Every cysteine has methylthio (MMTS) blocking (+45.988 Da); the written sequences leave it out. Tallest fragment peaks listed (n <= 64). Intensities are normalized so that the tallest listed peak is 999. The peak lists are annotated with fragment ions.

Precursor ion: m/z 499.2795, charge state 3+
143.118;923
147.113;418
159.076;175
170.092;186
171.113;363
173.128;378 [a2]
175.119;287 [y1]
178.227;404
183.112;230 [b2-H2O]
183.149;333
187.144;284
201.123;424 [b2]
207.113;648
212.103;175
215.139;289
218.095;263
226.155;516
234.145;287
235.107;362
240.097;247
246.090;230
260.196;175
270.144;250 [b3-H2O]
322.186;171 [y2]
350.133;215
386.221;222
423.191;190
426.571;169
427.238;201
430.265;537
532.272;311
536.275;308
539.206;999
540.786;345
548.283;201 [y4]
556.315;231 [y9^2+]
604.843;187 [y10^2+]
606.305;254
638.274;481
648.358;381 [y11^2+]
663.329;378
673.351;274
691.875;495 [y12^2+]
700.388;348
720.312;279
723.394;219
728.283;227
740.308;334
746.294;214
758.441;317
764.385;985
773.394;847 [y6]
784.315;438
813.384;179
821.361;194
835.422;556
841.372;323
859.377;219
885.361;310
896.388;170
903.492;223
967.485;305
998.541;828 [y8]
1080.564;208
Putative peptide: ISSPIPKPQPEFR
Certainty: near certain
PTMs: none; Formula: C69H110N18O19; Calculated monoisotopic mass: 1494.8195 Da; Error: -1.9 ppm; Share of listed intensity explained: 22%; Cleavages seen: 9 of 12; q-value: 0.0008; Protein match: Histone-lysine N-methyltransferase, H3 lysine-36 specific (Nsd1, O88491); Taxon: Mus musculus; Precursor neutral mass: 1494.817 Da

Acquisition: Organism(s): Mus musculus. Recorded for this sample: strain: TSGFP trophoblast stem cell line; material: trophoblast stem cells; genotype: Tbl1x-3xFlag overexpression; treatment: PD0325901; dose: 3 µM; extract: anti-FLAG co-immunoprecipitation of nuclear extract, on-bead digest; method: Orbitrap Fusion Lumos. Peptides were generated by digestion with trypsin. Fragmentation mode: HCD.